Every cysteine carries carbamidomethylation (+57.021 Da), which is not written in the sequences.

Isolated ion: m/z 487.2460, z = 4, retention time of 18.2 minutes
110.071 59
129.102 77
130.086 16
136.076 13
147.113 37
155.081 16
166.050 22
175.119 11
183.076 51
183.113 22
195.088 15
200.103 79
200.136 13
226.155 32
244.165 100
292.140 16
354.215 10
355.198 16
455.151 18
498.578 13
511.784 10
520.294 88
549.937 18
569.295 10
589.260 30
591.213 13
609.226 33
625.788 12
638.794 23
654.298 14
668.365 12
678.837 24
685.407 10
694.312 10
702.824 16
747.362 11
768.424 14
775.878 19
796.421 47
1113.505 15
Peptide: AQVPGHSDDHRFQVQPK
Probability correct: 0.99
Modifications: none | Chemical formula: C84H128N28O26 | Calculated mass: 1944.9555 Da | Precursor error: -0.3 ppm | Bond coverage: 8 of 16 | Neutral mass: 1944.955 Da | Order not shown by the fragments: A1-Q2, S7-D9, H10-Q15
Matched peaks:
147.113  y_1
244.165  y_2
520.294  y_8^2
678.837  y_11^2
747.362  y_12^2
498.578  y_12^3
775.878  y_13^2
549.937  y_14^3
200.103  b_2
129.102  y_1-H2O
130.086  y_1-NH3
226.155  y_2-H2O
354.215  y_3-H2O
355.198  y_3-NH3
511.784  y_8-NH3^2
569.295  y_9-NH3^2
183.076  b_2-NH3
155.081  internal PG
195.088  internal GH
292.140  internal PGH
455.151  internal HSDD
609.226  internal PGHSDD
110.071  H immonium

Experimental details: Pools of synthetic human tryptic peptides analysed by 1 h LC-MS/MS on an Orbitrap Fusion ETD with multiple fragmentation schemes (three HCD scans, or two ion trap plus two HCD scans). Conditions of this sample: run type: standard. Tandem mass spectra were obtained by HCD. Sample: chemically synthesised peptides.